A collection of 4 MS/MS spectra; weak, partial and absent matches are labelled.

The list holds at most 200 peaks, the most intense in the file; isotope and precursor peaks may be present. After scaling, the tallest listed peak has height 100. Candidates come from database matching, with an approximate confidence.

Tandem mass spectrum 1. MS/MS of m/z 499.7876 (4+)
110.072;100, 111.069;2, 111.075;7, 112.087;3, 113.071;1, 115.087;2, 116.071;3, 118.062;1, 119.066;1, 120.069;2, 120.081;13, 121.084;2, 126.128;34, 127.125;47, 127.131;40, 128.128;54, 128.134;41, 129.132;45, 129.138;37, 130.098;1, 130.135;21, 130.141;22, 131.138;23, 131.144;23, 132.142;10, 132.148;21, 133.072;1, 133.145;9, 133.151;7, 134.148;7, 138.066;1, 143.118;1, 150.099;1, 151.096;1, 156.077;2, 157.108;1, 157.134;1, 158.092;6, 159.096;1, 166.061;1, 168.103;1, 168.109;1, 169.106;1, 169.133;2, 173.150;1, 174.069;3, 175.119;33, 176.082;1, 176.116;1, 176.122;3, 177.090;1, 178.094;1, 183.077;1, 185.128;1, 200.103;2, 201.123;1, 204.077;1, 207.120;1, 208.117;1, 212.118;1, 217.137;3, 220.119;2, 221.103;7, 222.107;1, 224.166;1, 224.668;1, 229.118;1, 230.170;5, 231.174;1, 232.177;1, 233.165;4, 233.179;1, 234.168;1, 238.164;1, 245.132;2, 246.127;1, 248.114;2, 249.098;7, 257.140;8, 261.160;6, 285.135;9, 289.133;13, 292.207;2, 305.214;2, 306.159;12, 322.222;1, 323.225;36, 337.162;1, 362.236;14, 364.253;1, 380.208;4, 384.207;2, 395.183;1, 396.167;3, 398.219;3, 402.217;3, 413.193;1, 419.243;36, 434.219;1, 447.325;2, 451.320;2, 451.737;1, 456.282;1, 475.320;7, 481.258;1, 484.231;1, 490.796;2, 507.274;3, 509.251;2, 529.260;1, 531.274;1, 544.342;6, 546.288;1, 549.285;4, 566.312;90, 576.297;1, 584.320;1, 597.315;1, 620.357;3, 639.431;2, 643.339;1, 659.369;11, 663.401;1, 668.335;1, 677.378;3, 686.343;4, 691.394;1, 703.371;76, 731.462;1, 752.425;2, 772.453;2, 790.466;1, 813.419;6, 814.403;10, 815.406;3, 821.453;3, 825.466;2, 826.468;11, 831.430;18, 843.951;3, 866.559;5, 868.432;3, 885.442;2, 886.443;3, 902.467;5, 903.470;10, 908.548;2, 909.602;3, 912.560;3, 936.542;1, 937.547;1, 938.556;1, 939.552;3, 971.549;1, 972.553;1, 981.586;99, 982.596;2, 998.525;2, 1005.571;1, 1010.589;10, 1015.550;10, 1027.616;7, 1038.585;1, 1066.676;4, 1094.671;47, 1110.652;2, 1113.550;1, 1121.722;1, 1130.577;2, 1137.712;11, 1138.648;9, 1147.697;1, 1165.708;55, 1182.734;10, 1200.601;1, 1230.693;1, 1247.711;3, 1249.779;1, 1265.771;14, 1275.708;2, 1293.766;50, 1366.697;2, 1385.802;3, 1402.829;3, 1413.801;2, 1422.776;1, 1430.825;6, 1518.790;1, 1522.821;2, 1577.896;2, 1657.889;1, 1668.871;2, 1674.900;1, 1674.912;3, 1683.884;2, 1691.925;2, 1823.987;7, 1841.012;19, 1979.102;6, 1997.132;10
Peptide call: unidentified

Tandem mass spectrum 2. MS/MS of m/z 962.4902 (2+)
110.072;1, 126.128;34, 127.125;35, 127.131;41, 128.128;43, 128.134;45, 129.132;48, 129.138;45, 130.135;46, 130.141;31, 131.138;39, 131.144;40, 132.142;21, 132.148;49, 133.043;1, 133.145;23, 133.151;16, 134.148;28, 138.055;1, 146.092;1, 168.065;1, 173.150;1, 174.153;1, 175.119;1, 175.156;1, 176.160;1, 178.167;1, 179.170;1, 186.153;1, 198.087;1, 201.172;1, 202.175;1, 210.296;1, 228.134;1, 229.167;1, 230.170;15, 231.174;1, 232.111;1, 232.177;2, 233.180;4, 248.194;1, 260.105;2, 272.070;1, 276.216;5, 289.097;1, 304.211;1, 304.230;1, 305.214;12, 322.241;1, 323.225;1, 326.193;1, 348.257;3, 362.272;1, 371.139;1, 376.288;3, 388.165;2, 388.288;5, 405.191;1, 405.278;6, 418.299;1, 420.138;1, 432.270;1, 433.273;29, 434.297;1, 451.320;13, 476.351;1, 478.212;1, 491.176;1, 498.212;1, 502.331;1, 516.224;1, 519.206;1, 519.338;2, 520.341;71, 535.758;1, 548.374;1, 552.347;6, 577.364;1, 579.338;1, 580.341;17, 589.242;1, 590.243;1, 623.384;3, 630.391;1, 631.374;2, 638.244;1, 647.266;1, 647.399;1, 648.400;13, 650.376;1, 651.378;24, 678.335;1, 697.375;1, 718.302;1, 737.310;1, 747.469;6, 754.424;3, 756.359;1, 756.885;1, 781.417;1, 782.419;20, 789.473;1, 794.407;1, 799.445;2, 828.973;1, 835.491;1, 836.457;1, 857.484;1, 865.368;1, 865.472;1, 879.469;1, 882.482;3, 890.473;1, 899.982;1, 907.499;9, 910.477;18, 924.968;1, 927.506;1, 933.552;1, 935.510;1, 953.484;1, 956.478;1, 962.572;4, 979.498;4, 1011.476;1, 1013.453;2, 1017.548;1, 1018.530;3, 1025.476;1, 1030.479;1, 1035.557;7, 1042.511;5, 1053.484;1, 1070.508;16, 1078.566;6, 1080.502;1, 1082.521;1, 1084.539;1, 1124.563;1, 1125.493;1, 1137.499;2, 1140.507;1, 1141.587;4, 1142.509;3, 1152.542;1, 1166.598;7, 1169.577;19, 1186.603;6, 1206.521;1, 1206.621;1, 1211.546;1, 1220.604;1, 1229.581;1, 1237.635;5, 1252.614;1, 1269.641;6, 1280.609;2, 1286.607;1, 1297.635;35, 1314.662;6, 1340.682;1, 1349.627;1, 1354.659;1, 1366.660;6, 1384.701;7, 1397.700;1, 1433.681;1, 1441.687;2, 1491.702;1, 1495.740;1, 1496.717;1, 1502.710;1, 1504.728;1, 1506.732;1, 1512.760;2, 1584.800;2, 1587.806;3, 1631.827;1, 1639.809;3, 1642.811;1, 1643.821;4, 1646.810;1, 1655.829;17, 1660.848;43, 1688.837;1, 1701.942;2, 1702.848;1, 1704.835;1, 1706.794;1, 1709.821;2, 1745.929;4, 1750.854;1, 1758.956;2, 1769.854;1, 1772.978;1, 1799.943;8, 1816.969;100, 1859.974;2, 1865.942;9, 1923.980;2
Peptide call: unassigned

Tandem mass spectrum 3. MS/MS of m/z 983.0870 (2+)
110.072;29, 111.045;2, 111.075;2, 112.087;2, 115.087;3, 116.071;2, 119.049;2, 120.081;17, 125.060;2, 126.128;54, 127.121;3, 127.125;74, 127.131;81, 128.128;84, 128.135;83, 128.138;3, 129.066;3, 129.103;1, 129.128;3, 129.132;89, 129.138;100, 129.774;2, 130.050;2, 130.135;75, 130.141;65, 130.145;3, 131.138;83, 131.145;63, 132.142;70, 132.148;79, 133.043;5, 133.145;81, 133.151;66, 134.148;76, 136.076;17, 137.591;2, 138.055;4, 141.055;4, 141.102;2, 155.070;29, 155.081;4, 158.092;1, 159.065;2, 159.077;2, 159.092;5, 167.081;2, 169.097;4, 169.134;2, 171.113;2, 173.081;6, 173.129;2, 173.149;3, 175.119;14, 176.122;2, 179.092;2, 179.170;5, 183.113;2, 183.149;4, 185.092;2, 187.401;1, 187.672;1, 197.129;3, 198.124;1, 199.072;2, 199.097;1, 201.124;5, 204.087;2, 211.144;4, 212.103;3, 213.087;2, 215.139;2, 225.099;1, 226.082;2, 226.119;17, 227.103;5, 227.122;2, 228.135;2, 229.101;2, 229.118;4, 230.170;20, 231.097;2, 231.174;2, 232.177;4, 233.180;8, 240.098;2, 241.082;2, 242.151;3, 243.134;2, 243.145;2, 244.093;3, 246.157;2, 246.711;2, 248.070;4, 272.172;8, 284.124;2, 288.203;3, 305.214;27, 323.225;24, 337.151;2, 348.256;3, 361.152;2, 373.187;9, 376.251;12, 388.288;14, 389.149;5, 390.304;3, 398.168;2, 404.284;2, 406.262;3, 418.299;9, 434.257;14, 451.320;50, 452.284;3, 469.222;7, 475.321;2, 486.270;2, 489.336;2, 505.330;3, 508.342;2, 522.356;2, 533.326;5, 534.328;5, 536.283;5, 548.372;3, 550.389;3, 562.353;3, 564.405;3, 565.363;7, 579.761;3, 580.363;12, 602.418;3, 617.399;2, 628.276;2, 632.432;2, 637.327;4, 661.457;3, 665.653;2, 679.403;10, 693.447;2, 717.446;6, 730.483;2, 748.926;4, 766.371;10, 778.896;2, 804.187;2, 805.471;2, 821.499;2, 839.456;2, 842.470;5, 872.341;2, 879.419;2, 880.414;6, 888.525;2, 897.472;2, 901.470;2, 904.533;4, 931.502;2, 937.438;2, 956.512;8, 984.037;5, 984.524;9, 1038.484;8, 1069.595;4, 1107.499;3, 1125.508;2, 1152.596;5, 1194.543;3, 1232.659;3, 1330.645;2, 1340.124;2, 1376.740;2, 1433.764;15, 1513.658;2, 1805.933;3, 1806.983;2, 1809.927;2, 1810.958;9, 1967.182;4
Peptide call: (tmtpro)-ALIDWIQLQEK(tmtpro) - uncertain
Assigned peaks:
m/z 126.13: reporter ion
m/z 127.12: reporter ion
m/z 127.13: reporter ion
m/z 127.13: reporter ion
m/z 128.13: reporter ion
m/z 128.14: reporter ion
m/z 128.14: reporter ion
m/z 129.13: reporter ion
m/z 129.13: reporter ion
m/z 129.14: reporter ion
m/z 130.14: reporter ion
m/z 130.14: reporter ion
m/z 130.15: reporter ion
m/z 131.14: reporter ion
m/z 131.15: reporter ion
m/z 132.14: reporter ion
m/z 132.15: reporter ion
m/z 133.15: reporter ion
m/z 133.15: reporter ion
m/z 134.15: reporter ion
m/z 159.09: Imm-W
m/z 305.21: intact tag
m/z 348.26: a1
m/z 376.25: b1
m/z 451.32: y1
m/z 489.34: b2
m/z 562.35: y2-H2O
m/z 580.36: y2
m/z 602.42: b3
m/z 717.45: b4
m/z 821.50: y4

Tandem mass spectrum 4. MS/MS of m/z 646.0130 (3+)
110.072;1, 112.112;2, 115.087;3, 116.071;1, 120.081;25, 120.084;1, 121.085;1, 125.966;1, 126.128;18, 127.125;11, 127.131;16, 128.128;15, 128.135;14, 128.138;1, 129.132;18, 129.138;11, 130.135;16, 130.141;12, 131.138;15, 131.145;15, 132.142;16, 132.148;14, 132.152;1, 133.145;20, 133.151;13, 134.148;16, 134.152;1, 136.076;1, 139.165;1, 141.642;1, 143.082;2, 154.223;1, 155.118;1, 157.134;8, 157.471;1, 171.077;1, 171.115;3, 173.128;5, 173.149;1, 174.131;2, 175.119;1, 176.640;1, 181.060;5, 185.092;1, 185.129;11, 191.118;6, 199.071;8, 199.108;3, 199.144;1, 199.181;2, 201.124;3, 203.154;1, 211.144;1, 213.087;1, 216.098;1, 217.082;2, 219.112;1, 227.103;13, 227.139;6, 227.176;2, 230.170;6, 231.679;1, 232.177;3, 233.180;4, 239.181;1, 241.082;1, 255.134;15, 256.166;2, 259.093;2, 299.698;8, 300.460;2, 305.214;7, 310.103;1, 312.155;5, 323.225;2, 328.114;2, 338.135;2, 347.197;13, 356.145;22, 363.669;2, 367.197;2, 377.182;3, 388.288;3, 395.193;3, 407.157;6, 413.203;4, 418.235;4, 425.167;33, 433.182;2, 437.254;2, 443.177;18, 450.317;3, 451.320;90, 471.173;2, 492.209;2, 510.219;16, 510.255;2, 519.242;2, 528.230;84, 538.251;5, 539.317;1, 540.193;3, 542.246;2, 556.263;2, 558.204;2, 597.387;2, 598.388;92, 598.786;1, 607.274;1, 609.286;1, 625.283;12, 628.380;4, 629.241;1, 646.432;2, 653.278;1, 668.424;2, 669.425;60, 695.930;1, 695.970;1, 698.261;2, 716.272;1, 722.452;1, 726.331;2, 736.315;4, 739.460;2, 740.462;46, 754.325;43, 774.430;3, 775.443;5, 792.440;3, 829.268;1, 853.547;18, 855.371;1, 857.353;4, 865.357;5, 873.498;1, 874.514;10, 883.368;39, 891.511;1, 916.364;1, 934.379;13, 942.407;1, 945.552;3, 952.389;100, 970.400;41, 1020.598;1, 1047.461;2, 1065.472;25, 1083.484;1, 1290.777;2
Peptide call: not identified

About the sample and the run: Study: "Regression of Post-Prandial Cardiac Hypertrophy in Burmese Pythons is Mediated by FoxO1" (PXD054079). Source organism: Python bivittatus. Peptides were produced with trypsin as the protease. Source instrument: Q Exactive HF-X. Charge deconvolution was applied to those fragments whose charge was readable.